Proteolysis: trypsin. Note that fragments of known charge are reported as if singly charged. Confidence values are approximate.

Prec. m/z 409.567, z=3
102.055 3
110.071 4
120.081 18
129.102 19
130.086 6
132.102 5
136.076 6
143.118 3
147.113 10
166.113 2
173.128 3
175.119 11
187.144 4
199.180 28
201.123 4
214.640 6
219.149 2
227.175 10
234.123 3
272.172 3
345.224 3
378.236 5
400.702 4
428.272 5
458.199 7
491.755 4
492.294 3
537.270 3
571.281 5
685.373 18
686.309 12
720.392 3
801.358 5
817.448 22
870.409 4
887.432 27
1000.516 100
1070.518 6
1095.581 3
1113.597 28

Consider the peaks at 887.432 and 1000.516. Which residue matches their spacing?
A gap of 113.084 fits leucine or isoleucine (L/I), residue mass 113.084.

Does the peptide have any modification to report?
None.

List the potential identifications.
LLLSDAADRPR
Match confidence: secure

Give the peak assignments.
175.119: y1
272.172: y2
428.272: y3
214.640: y3++
685.373: y6
400.702: y7++
887.432: y8
1000.516: y9
1113.597: y10
227.175: b2
870.409: y8-NH3
491.755: y9-H2O++
1095.581: y10-H2O
199.180: a2
173.128: LS-CO internal
201.123: LS internal

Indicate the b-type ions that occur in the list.
b2.